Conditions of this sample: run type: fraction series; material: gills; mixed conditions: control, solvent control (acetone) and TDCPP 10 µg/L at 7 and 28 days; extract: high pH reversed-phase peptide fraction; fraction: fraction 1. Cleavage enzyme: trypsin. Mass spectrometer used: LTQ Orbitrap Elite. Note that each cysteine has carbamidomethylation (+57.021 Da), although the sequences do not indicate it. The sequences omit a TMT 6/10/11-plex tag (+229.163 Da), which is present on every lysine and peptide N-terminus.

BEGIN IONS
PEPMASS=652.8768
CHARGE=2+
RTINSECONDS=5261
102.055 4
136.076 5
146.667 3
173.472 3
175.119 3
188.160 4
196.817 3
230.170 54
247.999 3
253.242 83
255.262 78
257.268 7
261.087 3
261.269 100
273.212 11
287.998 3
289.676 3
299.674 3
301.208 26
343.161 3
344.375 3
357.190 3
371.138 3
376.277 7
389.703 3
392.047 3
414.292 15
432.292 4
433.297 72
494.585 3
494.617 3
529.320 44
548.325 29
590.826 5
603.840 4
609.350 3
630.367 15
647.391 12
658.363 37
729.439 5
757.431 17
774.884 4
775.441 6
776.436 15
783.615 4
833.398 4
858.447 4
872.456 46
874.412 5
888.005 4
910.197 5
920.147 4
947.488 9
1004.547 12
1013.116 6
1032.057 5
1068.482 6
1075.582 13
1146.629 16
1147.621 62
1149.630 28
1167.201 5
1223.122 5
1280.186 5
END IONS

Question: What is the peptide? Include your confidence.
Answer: ALDEVN[Deamidated]GK 99%

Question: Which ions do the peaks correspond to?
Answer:
- 102.055: imm. E
- 230.170: intact tag
- 273.212: a1
- 301.208: b1
- 376.277: y1
- 414.292: b2
- 433.297: y2
- 529.320: b3
- 548.325: y3
- 630.367: y4-NH3
- 647.391: y4
- 658.363: b4
- 729.439: a5
- 757.431: b5
- 776.436: y5
- 872.456: b6
- 1004.547: y7

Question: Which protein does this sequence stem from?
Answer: Outer dynein arm-docking complex subunit 4 (MGAL_10B020476, A0A8B6DRX3), residues 505 to 512.